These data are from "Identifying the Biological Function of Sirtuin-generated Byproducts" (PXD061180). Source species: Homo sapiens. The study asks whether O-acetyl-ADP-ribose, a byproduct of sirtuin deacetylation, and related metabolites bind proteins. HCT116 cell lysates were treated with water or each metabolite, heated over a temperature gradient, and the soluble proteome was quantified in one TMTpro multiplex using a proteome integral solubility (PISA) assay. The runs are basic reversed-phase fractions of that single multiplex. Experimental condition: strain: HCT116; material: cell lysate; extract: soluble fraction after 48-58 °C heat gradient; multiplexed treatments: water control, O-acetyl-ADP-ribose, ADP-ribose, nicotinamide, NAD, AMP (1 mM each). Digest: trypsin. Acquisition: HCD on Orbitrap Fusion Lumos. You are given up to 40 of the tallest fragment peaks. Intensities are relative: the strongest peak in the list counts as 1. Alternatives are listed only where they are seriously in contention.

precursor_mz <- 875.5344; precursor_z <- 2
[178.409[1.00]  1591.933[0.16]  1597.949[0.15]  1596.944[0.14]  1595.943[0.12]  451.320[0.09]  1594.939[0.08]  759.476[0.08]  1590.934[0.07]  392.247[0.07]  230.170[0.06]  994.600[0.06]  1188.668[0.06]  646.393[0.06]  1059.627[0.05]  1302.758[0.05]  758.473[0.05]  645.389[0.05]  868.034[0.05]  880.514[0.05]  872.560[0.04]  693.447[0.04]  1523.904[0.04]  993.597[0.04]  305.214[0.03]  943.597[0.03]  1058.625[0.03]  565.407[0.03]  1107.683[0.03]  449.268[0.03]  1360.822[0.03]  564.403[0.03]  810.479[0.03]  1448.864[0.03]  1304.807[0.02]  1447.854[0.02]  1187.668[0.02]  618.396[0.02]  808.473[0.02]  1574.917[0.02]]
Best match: (+304.21)-SGPVILADEIK(+304.21) 0.90
Modified residues: a TMTpro tag on the N-terminus and a TMTpro tag on K11
Calculated mass: 1749.0533 Da
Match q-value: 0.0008
Protein match: Arfaptin-1 (ARFIP1, P53367)
Order not fixed by the main ion series: P3-V4, L6-A7
Annotation:
mz,ion
451.320,y1
564.403,y2
693.447,y3
808.473,y4
392.247,b1
449.268,b2
645.389,b4
758.473,b5
305.214,cleaved tag